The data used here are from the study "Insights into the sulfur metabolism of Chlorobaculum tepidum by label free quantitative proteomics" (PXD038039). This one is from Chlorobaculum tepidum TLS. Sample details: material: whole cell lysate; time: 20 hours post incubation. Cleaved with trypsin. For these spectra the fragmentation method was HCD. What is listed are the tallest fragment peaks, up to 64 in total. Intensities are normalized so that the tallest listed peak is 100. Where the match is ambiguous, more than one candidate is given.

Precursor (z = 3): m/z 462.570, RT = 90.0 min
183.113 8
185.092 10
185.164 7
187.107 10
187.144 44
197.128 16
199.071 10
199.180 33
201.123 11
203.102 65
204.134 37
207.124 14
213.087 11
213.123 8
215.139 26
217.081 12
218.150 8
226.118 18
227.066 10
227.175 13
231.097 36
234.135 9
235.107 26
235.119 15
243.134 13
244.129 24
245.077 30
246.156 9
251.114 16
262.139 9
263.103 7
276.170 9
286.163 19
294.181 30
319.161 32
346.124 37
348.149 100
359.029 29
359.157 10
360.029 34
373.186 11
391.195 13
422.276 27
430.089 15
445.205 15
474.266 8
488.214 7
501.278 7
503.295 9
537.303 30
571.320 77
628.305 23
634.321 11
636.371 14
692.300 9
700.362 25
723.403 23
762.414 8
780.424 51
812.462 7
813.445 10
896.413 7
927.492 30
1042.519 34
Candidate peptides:
  ITEDFGSVDKFK - near certain, 99%
PTMs: none
Molecular formula: C63H96N14O21
Calculated mass: 1384.6874 Da
Intensity explained: 33%
Cleavages seen: 9 of 11
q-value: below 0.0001
Organism: Chlorobaculum tepidum
Precursor neutral mass: 1384.688 Da
Residues the ladder does not order: I1-T2, F11-K12
Assigned peaks:
183.113 8 n/a
185.092 10 n/a
185.164 7 n/a
187.107 10 n/a
187.144 44 a2
197.128 16 b2-H2O
199.071 10 n/a
199.180 33 n/a
201.123 11 n/a
203.102 65 n/a
204.134 37 n/a
207.124 14 n/a
213.087 11 n/a
213.123 8 n/a
215.139 26 b2
217.081 12 n/a
218.150 8 n/a
226.118 18 int(GSV-H2O)
227.066 10 n/a
227.175 13 n/a
231.097 36 n/a
234.135 9 n/a
235.107 26 n/a
235.119 15 n/a
243.134 13 n/a
244.129 24 int(GSV)
245.077 30 n/a
246.156 9 n/a
251.114 16 n/a
262.139 9 n/a
263.103 7 n/a
276.170 9 y2-H2O
286.163 19 n/a
294.181 30 y2
319.161 32 n/a
346.124 37 int(TED)
348.149 100 n/a
359.029 29 n/a
359.157 10 int(GSVD)
360.029 34 n/a
373.186 11 n/a
391.195 13 y10+++
422.276 27 y3
430.089 15 n/a
445.205 15 n/a
474.266 8 n/a
488.214 7 n/a
501.278 7 n/a
503.295 9 n/a
537.303 30 y4
571.320 77 n/a
628.305 23 n/a
634.321 11 n/a
636.371 14 y5
692.300 9 n/a
700.362 25 n/a
723.403 23 y6
762.414 8 y7-H2O
780.424 51 y7
812.462 7 n/a
813.445 10 n/a
896.413 7 n/a
927.492 30 y8
1042.519 34 y9